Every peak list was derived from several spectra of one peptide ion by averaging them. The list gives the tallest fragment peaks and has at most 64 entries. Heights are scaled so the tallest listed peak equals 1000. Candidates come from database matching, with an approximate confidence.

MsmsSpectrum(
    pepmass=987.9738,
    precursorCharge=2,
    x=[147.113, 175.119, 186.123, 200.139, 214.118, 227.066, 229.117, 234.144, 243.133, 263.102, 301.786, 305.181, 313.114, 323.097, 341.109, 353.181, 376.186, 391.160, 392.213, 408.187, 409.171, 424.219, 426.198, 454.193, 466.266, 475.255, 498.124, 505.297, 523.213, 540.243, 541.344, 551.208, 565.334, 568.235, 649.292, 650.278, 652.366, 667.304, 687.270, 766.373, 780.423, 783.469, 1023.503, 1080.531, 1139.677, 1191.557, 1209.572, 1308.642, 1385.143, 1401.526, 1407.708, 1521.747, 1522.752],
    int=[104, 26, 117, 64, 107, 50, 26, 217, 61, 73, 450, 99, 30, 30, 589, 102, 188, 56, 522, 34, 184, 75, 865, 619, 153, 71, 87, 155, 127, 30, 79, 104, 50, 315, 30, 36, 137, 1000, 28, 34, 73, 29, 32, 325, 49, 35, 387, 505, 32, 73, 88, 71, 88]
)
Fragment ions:
y1: 147.113
y2: 234.144
y3: 305.181
y4: 392.213
y5: 505.297
y6: 652.366
y7: 780.423
y9: 1023.503
y10: 1080.531
y11: 1209.572
y12: 1308.642
y13: 1407.708
y14: 1521.747
b2: 227.066
b3: 341.109
b4: 454.193
b5: 568.235
b6: 667.304
b7: 766.373
y11-H2O: 1191.557
b3-H2O: 323.097
b5-NH3: 551.208
b6-H2O: 649.292
b6-NH3: 650.278
a3: 313.114
a4: 426.198
a5: 540.243
internal-NV-CO: 186.123
internal-NV: 214.118
internal-VE: 229.117
y14 isotope: 1522.752
Rank 1: E[-18.0106]DNINVVEGNEQFISASK 99%
Molecular formula: C84H131N23O32; Monoisotopic mass: 1973.9330 Da; Explained intensity: 77%; Bond coverage: 15 of 17; Order not fixed by the main ion series: E1-D2, N10-E11

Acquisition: Species: Escherichia coli. Fragmentation | HCD.